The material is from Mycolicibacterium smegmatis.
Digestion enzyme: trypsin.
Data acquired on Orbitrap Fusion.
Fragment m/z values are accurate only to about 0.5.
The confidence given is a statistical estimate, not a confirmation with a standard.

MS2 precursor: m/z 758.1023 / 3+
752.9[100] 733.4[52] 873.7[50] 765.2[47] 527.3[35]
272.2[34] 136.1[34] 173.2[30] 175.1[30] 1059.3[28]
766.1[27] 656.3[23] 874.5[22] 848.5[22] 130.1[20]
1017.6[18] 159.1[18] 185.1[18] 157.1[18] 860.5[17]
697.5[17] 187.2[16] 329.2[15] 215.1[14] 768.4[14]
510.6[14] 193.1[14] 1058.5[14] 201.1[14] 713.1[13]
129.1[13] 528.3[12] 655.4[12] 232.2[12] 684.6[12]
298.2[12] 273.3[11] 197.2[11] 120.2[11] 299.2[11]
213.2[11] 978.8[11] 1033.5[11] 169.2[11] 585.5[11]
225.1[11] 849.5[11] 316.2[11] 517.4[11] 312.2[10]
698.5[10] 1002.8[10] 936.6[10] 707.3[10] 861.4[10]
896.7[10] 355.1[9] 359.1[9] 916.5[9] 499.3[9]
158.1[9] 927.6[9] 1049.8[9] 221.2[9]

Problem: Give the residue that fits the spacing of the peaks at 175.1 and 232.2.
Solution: Delta = 57.1; match: glycine (G) (residue mass 57.0).

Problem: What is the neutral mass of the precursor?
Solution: 2271.285 Da, i.e. (m/z − 1.00728) × 3.

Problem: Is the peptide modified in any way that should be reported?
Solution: No, nothing to report.

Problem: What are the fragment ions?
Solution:
  175.1 y1
  232.2 y2
  848.5 y8
  707.3 y13^2+
  873.7 y16^2+
  527.3 b5
  697.5 b7
  860.5 b8
  585.5 b11^2+
  713.1 b13^2+
  157.1 y1-H2O
  215.1 y2-NH3
  272.2 y3-NH3
  733.4 y7-H2O
  129.1 a1
  499.3 a5
  1049.8 b20^2+ or y20-H2O^2+
  136.1 Y immonium
  528.3 b5 13C
  698.5 b7 13C
  849.5 y8 13C
  861.4 b8 13C

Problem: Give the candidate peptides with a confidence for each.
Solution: RIAADIGYPVLVRPSYVLGGR, confident

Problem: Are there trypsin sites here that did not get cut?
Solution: Number missed: 1, directly after R1.